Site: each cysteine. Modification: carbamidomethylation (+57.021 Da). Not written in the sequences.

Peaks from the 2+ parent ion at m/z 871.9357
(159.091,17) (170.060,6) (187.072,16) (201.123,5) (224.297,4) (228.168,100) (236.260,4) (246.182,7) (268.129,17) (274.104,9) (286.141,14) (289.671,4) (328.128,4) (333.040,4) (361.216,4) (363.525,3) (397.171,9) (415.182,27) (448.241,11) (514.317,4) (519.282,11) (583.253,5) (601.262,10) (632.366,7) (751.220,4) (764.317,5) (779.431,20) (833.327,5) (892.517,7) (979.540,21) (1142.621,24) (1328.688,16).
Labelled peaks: 415.182 -> b4; 1142.621 -> y10; 979.540 -> y9; 779.431 -> y7; 268.129 -> b3-H2O; 159.091 -> immonium W; 1328.688 -> y11; 187.072 -> int. GE; 286.141 -> b3; 448.241 -> y4; 519.282 -> y5; 601.262 -> b5; 397.171 -> b4-H2O; 274.104 -> int. SGE; 632.366 -> y6; 246.182 -> y2; 892.517 -> y8; 764.317 -> b6; 583.253 -> b5-H2O; 201.123 -> a2
Candidates:
  (fo)-ISGEWYSIFLASDVK [likely]
Neutral mass: 1741.857 Da

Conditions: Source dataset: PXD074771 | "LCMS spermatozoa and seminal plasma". Organism of origin: Equus caballus. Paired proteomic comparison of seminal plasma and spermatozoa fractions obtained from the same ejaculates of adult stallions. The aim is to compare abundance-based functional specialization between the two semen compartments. Sample details: material: seminal plasma. The proteins had been digested by trypsin. Spectra were acquired by HCD fragmentation; the instrument was Q Exactive HF.